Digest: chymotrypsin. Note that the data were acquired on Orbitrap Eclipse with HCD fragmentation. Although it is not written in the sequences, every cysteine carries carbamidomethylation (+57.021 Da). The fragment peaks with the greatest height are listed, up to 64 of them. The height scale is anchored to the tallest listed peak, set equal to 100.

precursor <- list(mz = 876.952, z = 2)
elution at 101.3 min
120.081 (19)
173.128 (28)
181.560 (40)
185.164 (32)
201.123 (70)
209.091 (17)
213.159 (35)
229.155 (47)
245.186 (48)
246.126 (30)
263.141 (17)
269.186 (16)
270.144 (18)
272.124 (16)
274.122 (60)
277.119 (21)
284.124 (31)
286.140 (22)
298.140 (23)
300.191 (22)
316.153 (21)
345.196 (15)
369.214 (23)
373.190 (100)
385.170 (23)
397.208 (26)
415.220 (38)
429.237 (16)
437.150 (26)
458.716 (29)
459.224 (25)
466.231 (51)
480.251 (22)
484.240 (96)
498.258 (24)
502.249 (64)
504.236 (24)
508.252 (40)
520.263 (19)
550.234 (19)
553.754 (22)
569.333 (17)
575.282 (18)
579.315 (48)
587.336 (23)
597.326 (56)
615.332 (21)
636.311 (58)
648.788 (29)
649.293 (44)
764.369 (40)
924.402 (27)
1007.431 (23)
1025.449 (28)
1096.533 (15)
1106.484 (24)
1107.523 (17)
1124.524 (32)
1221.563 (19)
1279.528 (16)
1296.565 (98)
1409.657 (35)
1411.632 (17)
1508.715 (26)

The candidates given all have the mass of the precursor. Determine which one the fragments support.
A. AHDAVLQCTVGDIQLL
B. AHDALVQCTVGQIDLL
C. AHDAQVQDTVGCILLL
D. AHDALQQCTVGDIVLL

D, which is AHDALQQCTVGDIVLL.

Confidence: 0.99
Marked peaks:
b(12)	1296.57
b(6)	636.31
y(2)	245.19
b(12)++ iso1	649.29
b(5)	508.25
b(7)	764.37
b(13)	1409.66
b(10)	1124.52
b(12)++	648.79
b(9)	1025.45
b(8)	924.40
b(14)	1508.72
b(9)-H2O	1007.43
int(GDI)	286.14
b(10)-H2O++	553.75
b(12)-NH3	1279.53
int(VGD)	272.12